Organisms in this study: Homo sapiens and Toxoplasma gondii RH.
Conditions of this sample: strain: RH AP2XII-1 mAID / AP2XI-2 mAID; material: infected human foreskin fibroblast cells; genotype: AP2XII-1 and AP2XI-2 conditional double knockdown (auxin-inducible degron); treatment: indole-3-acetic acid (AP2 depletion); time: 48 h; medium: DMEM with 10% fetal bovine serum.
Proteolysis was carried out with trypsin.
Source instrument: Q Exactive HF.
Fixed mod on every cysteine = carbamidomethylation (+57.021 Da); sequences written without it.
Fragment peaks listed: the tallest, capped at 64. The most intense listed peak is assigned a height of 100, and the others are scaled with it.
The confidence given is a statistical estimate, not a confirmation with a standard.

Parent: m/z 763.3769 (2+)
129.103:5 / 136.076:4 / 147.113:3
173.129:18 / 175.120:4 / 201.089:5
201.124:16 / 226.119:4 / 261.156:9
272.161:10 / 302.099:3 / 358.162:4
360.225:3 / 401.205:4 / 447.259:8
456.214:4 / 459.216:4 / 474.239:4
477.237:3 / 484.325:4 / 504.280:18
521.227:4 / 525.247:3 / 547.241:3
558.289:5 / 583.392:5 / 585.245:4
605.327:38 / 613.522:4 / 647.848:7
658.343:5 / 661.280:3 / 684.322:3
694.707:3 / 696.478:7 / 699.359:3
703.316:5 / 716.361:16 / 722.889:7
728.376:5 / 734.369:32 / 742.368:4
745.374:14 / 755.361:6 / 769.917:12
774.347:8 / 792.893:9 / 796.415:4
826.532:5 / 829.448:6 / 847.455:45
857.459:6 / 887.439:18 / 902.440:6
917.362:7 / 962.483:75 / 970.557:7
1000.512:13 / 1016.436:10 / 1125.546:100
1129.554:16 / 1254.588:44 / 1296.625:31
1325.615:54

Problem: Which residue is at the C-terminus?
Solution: Residue: lysine (K).

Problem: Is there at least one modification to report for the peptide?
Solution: No.

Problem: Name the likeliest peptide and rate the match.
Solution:
1. SLAEYDLETGSVNK	0.99

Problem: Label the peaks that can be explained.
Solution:
| m/z | ion |
|---|---|
| 129.103 | y_1-H2O |
| 136.076 | imm. Y |
| 147.113 | y_1 |
| 173.129 | a_2 |
| 201.089 | int AE |
| 201.124 | b_2 |
| 261.156 | y_2 |
| 272.161 | b_3 |
| 358.162 | int DLE |
| 360.225 | y_3 |
| 401.205 | b_4 |
| 447.259 | y_4 |
| 477.237 | int LAEY |
| 504.280 | y_5 |
| 521.227 | int EYDL |
| 605.327 | y_6 |
| 661.280 | b_6-H2O |
| 716.361 | y_7-H2O |
| 734.369 | y_7 |
| 829.448 | y_8-H2O |
| 847.455 | y_8 |
| 962.483 | y_9 |
| 1125.546 | y_10 |
| 1254.588 | y_11 |
| 1325.615 | y_12 |